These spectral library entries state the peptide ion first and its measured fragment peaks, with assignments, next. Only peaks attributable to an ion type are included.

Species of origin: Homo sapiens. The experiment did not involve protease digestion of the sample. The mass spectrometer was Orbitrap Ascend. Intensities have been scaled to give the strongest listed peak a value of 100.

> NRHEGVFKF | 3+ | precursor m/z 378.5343
mz:110.07; height:9; assignment:H immonium,
mz:120.08; height:100; assignment:F immonium,
mz:166.09; height:26; assignment:y1,
mz:204.61; height:7; assignment:b3(2+),
mz:254.12; height:8; assignment:b2-17,
mz:269.13; height:9; assignment:b4(2+),
mz:271.15; height:13; assignment:b2,
mz:276.17; height:15; assignment:y2-18,
mz:294.18; height:12; assignment:y2,
mz:347.18; height:7; assignment:b6(2+),
mz:408.21; height:19; assignment:b3,
mz:420.71; height:5; assignment:b7(2+),
mz:441.25; height:4; assignment:y3,
mz:594.28; height:53; assignment:b5,
mz:665.35; height:60; assignment:a6,
mz:676.31; height:4; assignment:b6-17,
mz:693.34; height:21; assignment:b6,
mz:812.42; height:11; assignment:a7,
mz:840.41; height:18; assignment:b7
Assignment confidence: 99%

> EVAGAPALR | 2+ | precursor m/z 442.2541
mz:129.07; height:2; assignment:int. AG,
mz:141.10; height:2; assignment:int. AP-28,
mz:169.10; height:1; assignment:int. AP,
mz:175.12; height:6; assignment:y1,
mz:201.12; height:43; assignment:a2,
mz:211.11; height:4; assignment:b2-18,
mz:226.12; height:1; assignment:int. GAP,
mz:229.12; height:5; assignment:b2,
mz:264.17; height:4; assignment:y5(2+),
mz:271.18; height:2; assignment:y2-17,
mz:282.15; height:14; assignment:b3-18,
mz:282.18; height:1; assignment:int. PAL,
mz:288.20; height:1; assignment:y2,
mz:339.17; height:18; assignment:b4-18,
mz:359.24; height:3; assignment:y3,
mz:410.20; height:2; assignment:b5-18,
mz:439.27; height:6; assignment:y4-17,
mz:456.29; height:100; assignment:y4,
mz:527.33; height:11; assignment:y5,
mz:584.35; height:49; assignment:y6,
mz:638.36; height:1; assignment:y7-17,
mz:655.39; height:97; assignment:y7
Assignment confidence: 99%

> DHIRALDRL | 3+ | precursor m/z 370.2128
mz:225.10; height:23; assignment:a2,
mz:253.09; height:30; assignment:b2,
mz:294.18; height:40; assignment:y5(2+),
mz:364.21; height:16; assignment:parent-18(3+),
mz:372.23; height:60; assignment:y6(2+),
mz:403.23; height:20; assignment:y3,
mz:489.27; height:23; assignment:b8(2+),
mz:569.34; height:15; assignment:y5-18,
mz:856.54; height:100; assignment:y7,
mz:993.60; height:73; assignment:y8
Assignment confidence: 99%